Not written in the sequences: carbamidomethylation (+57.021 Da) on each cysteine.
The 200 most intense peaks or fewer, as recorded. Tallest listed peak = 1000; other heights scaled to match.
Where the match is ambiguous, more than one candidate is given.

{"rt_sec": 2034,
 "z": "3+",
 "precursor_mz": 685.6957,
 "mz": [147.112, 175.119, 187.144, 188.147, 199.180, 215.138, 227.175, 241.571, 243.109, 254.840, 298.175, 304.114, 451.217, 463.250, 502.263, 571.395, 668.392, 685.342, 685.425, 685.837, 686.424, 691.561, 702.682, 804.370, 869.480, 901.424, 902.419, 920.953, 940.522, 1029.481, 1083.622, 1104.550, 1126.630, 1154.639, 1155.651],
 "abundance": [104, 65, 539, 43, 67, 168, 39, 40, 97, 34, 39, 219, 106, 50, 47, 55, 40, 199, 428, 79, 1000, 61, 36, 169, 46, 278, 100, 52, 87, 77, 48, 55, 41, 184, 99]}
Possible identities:
- TLTISRPASVGAPPEDSSAAK, probability 0.90
Monoisotopic mass: 2054.0644 Da; Cleavages seen: 7 of 20; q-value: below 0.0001; Organism: Bos taurus; Observed mass: 2054.065 Da; Order not shown by the fragments: T1-L2, T3-V10, P14-D16, S17-A20
Annotation: y1 +K at 147.112; y5 at 463.250; y8 +PED at 804.370; y9 +P at 901.424; y9²⁺ at 451.217; y11 +GA at 1029.481; b2 +TL at 215.138; b11 at 1083.622; b12 +A at 1154.639; b3-H2O at 298.175; a2 at 187.144; a2+i at 188.147; b12+i at 1155.651

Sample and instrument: organism=Bos taurus. Experimental condition: material: anterior pituitary; time: 21 weeks of age. Digestion protease: trypsin. Fragment spectra were generated by HCD and measured on Q Exactive HF.